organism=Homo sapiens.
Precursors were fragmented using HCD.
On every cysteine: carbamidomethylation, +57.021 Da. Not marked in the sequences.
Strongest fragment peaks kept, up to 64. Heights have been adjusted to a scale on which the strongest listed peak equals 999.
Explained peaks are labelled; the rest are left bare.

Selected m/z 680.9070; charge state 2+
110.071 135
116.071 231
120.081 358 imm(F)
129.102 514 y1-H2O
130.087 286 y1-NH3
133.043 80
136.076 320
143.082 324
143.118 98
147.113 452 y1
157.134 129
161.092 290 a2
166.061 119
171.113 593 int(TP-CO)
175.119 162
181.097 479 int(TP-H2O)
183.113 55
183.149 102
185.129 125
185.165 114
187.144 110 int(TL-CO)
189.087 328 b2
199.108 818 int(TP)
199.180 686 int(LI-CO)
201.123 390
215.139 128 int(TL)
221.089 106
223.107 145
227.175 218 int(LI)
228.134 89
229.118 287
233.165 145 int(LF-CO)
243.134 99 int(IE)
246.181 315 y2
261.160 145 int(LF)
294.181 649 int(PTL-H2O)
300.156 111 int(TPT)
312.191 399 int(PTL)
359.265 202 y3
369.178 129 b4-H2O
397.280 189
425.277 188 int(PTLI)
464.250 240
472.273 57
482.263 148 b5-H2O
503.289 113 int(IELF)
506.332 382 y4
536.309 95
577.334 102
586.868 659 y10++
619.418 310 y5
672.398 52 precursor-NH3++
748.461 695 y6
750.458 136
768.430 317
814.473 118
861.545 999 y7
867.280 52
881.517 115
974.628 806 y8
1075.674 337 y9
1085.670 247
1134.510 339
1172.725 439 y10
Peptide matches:
  STPTLIELFLVK - 99%
Molecular formula: C65H109N13O18; Calculated monoisotopic mass: 1359.8014 Da; Precursor error: -1.4 ppm; Share of listed intensity explained: 71%; Protein match: N-alpha-acetyltransferase 15, NatA auxiliary subunit (NAA15, Q9BXJ9); Protein positions: 403-414; Neutral mass: 1359.799 Da